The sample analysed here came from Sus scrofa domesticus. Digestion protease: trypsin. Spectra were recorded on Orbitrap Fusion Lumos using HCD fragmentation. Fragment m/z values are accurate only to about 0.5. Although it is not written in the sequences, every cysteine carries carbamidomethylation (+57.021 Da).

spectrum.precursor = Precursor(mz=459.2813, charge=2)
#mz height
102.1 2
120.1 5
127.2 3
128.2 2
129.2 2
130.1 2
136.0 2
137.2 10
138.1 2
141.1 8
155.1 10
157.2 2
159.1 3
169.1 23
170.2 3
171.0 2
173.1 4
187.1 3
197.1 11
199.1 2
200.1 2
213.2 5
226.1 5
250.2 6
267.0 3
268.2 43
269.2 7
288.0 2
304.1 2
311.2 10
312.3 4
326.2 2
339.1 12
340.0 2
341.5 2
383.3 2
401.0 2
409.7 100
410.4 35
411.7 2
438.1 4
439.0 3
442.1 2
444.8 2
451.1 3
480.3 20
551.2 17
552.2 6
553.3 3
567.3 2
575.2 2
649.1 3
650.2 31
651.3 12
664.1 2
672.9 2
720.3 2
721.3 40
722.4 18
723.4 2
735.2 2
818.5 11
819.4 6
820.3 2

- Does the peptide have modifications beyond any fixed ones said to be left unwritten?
  Yes, the peptide is modified: a heavy SILAC label on K9.

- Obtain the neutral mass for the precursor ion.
  Neutral mass: 916.548 Da; formula: (m/z − 1.00728) × 2.

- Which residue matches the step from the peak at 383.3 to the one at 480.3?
  The residue matching the gap of 97.0 is proline (P), residue mass 97.1.

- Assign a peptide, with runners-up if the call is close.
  {"VPAGLPDLK[+8.0142]": 0.99}

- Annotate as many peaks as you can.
  155.1 = y1 | 383.3 = y3 | 480.3 = y4 | 721.3 = y7 | 818.5 = y8 | 409.7 = y8 2+ | 197.1 = b2 | 438.1 = b5 | 137.2 = y1-H2O | 169.1 = a2 | 268.2 = y2 or b3 | 650.2 = y6 or b7 | 722.4 = y7 13C | 819.4 = y8 13C

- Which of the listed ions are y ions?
  y1, y3, y4, y7 and y8.

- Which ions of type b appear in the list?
  b2 and b5.

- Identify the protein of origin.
  Biglycan (Fragments) (BGN, Q9GKQ6), residues 224 to 232 (shared; other genes: 4).

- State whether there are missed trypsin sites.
  Zero missed sites.